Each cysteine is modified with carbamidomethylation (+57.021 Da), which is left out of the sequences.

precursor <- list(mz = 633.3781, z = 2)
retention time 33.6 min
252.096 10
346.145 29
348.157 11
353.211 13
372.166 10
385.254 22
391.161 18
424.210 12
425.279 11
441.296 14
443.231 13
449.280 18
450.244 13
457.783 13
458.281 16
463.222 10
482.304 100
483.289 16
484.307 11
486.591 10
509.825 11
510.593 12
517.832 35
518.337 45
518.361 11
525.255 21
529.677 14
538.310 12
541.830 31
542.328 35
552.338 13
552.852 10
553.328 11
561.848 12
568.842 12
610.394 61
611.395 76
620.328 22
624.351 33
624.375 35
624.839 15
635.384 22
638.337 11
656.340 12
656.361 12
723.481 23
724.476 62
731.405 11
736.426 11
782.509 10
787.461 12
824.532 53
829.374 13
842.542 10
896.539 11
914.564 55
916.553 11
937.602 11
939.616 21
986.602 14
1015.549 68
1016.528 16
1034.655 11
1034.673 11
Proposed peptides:
1. SGSPLTLKPPLR - 99%
Mods: none
Calculated mass: 1264.7503 Da
Error: -6.8 ppm
Share of listed intensity explained: 31%
Cleavages seen: 7 of 11
Measured neutral mass: 1264.742 Da
Peptide ends: one end was not made by the enzyme
Order not fixed by the main ion series: S1-S3, P10-R12
Fragment ions: 385.25 y3, 424.21 b5-18, 482.30 y4, 517.83 y9^2, 525.26 b6-18, 552.34 y10-18^2, 552.85 y10-17^2, 610.39 y5, 624.38 p-18^2, 638.34 b7-18, 656.36 b7, 723.48 y6, 824.53 y7, 937.60 y8, 1034.67 y9

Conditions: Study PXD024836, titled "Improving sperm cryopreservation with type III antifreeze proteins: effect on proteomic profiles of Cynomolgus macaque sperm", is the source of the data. Sample conditions: organism: Macaca fascicularis; material: sperm. Proteins were subjected to digestion with trypsin. Instrument used: timsTOF Pro.